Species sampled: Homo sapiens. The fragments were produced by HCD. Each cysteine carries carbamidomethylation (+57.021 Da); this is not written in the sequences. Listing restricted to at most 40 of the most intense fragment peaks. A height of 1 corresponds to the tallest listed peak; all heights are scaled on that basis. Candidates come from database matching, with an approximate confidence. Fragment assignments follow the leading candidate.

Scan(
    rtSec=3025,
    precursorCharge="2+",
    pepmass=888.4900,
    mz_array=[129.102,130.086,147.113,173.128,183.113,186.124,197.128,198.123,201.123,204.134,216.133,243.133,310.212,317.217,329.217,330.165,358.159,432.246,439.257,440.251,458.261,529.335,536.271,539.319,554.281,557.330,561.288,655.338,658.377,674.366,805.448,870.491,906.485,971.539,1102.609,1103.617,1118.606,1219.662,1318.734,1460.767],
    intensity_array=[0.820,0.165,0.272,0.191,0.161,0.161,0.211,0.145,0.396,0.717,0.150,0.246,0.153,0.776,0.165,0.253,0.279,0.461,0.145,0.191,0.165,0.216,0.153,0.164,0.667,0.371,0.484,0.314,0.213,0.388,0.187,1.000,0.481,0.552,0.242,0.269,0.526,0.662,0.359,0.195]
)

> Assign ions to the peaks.
129.102 = y1-H2O | 130.086 = y1-NH3 | 147.113 = y1 | 173.128 = int(SL-CO) | 183.113 = int(SL-H2O) | 186.124 = y2-H2O | 197.128 = int(PV) | 198.123 = b2-H2O | 201.123 = int(SL) | 204.134 = y2 | 216.133 = b2 | 243.133 = int(LE) | 310.212 = int(PVI) | 317.217 = y3 | 329.217 = b3 | 330.165 = int(SLE) | 358.159 = int(IED) | 432.246 = y4 | 439.257 = int(PVIE) | 440.251 = b4-H2O | 458.261 = b4 | 529.335 = a5 | 539.319 = b5-H2O | 554.281 = int(PVIED) | 557.330 = b5 | 561.288 = y5 | 658.377 = b6 | 674.366 = y6 | 805.448 = b7 | 870.491 = y8 | 906.485 = b8 | 971.539 = y9 | 1102.609 = b10 | 1103.617 = b10 isotope | 1118.606 = y10 | 1219.662 = y11 | 1318.734 = y12

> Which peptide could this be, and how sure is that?
  KSLEVTFTPVIEDIGK: 0.99

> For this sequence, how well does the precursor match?
That is an error of -3.5 ppm, since the calculated m/z is 888.4931.

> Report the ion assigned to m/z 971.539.
mz=971.539; ion=y9; description=the last 9 residues (TPVIEDIGK), charge 1+